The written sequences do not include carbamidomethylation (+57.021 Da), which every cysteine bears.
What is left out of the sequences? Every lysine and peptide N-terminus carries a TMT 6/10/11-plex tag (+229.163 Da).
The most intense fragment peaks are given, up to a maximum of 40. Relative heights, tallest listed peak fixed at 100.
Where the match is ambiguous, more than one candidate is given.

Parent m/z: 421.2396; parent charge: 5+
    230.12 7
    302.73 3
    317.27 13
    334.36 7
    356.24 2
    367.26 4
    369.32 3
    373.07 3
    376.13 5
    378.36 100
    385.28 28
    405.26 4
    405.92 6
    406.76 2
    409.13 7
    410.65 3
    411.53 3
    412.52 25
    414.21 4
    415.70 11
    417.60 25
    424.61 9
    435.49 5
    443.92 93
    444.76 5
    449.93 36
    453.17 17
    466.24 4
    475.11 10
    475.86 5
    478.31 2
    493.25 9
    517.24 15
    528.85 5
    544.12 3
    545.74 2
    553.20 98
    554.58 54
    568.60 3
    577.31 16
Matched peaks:
378.36	y6++
493.25	y8++
528.85	y9++
577.31	y10++
385.28	y10+++
424.61	b5++
449.93	b10+++
554.58	a3
417.60	precursor-H2O^5
Peptide candidates:
* RVPEHTPADDPTLLRR 0.98
Modified residues: only the fixed ones
Molecular formula: C88[13C]4H153N28[15N]O27
Monoisotopic mass: 2101.1595 Da
Precursor mass error: +1.0 ppm
Matched intensity: 43%
Backbone bonds with an ion: 5 of 15
From protein: Translation initiation factor eIF2B subunit delta (Eif2b4, Q61749)
Residues whose order the peaks leave open: R1-H5, P11-R16

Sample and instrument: Origin (species): Mus musculus. The study asks how loss of sacsin, the protein mutated in the inherited cerebellar ataxia ARSACS, causes cellular deficits. Sacsin knockout and wild type human SH-SY5Y cells and mouse primary cortical neurons were profiled by proteome, phosphoproteome, kinome and surfaceome analyses. The single run here is a TMT-multiplexed primary neuron proteome search result that combines both genotypes. The digesting enzyme was trypsin. Peptides were fragmented with CID. Fragment tolerance: 0.5 m/z.